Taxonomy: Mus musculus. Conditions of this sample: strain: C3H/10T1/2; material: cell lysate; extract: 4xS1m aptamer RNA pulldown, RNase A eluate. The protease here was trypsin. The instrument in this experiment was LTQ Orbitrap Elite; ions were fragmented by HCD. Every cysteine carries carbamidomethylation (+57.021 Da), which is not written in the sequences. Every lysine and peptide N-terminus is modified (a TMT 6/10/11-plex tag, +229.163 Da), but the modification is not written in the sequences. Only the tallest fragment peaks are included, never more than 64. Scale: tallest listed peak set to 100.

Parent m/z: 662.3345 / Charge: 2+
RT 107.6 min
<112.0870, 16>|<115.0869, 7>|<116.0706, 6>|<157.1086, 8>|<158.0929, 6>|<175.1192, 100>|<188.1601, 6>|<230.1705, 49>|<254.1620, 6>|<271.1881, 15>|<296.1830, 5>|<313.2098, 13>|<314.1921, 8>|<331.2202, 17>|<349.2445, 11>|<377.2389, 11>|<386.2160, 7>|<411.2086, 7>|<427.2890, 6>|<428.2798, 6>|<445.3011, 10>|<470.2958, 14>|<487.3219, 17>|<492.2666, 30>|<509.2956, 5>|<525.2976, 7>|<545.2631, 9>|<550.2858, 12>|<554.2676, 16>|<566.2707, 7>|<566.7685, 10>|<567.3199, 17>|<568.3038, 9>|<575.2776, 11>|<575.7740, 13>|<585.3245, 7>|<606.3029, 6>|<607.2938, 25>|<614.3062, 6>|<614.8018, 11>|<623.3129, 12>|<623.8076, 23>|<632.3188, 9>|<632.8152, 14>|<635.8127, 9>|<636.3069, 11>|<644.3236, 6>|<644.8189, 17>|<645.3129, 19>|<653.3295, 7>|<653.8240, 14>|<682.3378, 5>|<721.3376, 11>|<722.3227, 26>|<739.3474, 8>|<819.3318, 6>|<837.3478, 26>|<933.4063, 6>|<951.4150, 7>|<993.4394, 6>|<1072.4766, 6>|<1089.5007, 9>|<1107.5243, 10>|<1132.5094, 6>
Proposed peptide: FDDDDRRR 99%
Modified residues: only the fixed ones
Chemical formula: C51[13C]4H87N18[15N]O19
Precursor error: +1.1 ppm
Bond coverage: 7 of 7
Protein's organism: Mus musculus
Precursor neutral mass: 1322.654 Da
Order taken from the database: none
Peaks accounted for: y1 (175.1192); y2 (331.2202); y3 (487.3219); b1 (377.2389); b2 (492.2666); b3 (607.2938); b4 (722.3227); b5 (837.3478); b7²⁺ (575.2776); y1-H2O (157.1086); y1-NH3 (158.0929); y2-H2O (313.2098); y2-NH3 (314.1921); y3-NH3 (470.2958); y4-NH3 (585.3245); b5-H2O (819.3318); b7-H2O²⁺ (566.2707); b7-NH3²⁺ (566.7685); a1 (349.2445); precursor-H2O²⁺ (653.3295); precursor-NH3²⁺ (653.8240); imm. R-NH3 (112.0870); whole tag (230.1705); b7²⁺ isotope (575.7740)